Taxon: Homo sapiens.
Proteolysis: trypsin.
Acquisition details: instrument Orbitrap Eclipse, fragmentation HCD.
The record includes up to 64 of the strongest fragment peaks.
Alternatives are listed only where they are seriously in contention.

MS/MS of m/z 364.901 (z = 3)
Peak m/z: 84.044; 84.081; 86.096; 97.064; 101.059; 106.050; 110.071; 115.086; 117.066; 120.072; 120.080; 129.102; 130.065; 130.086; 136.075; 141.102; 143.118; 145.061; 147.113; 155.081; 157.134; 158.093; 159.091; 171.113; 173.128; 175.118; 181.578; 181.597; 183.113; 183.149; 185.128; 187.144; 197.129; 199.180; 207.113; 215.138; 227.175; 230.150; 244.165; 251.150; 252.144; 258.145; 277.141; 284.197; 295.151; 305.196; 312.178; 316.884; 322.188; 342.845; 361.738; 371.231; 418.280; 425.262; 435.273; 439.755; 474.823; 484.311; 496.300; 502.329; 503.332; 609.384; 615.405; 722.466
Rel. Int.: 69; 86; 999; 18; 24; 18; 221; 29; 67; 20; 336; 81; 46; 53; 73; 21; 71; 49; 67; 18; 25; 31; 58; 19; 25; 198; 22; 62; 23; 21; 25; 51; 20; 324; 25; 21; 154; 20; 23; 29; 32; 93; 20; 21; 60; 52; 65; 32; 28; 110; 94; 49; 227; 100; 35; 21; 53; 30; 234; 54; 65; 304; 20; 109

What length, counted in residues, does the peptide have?
Its length is 10 residues.

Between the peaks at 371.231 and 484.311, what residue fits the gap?
They sit 113.080 apart, and that matches leucine or isoleucine (L/I) (residue mass 113.084).

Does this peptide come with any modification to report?
No, there is none to report.

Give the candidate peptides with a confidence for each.
SGIIIIAIHR [99%]

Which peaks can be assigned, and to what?
immonium L/I = 86.10; immonium H = 110.07; a2 = 117.07; internal-GI-CO = 143.12; b2 = 145.06; internal-IA-CO = 157.13; y1-NH3 = 158.09; internal-GI = 171.11; y1 = 175.12; internal-IA = 185.13; internal-II-CO = 199.18; internal-II = 227.18; a3 = 230.15; internal-IH = 251.15; b3 = 258.15; internal-GII = 284.20; y2-NH3 = 295.15; y5++ = 305.20; y2 = 312.18; y8+++ = 316.88; internal-AIH = 322.19; y6++ = 361.74; b4 = 371.23; y7++ = 418.28; y3 = 425.26; internal-IAIH = 435.27; y8++ = 474.82; b5 = 484.31; y4 = 496.30; y9++ = 503.33; y5 = 609.38; y6 = 722.47